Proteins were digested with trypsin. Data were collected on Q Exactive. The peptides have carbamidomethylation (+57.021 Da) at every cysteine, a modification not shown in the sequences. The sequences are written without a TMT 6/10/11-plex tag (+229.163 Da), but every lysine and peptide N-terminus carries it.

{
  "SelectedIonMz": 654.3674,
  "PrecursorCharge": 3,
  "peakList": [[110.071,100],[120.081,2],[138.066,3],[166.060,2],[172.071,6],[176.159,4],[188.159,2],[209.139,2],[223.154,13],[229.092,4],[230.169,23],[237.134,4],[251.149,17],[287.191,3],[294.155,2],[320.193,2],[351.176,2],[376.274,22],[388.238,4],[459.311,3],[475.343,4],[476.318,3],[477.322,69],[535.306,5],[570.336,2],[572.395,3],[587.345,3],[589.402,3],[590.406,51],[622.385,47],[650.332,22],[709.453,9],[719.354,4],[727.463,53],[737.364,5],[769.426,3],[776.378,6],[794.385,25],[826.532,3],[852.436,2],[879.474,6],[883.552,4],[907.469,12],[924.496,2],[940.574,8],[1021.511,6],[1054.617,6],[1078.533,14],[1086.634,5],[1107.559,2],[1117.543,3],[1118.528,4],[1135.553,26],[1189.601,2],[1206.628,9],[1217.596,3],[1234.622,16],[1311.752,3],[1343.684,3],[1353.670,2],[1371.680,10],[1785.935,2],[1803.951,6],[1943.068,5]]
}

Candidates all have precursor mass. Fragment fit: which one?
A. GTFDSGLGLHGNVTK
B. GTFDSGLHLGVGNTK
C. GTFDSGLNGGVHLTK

Option C, GTFDSGLNGGVHLTK. The b and y ions that match come to 11 for A, 11 for B and 21 for C.

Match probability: 0.99
Peak assignments:
imm(H)	110.071
y2	477.322
y4	727.463
y3	590.406
b10	1135.553
b6	794.385
tag ion	230.169
b4	650.332
y1	376.274
internal HL	251.149
b11	1234.622
b9	1078.533
internal HL-CO	223.154
b7	907.469
b12	1371.680
y4-H2O	709.453
a11	1206.628
y7	940.574
a7	879.474
b8	1021.511
b6-H2O	776.378
internal NG	172.071
y8	1054.617
b5	737.364
b3	535.306
internal NGG	229.092
b2	388.238
b5-H2O	719.354
b10-NH3	1118.528
internal VH	237.134
y6	883.552
y5	826.532
a12	1343.684
b10-H2O	1117.543
y2-H2O	459.311
y11	1311.752
b11-NH3	1217.596
y3-H2O	572.395
b1	287.191
internal GGVH	351.176
a10	1107.559
internal GVH	294.155
b12-H2O	1353.670
internal VH-CO	209.139
imm(F)	120.081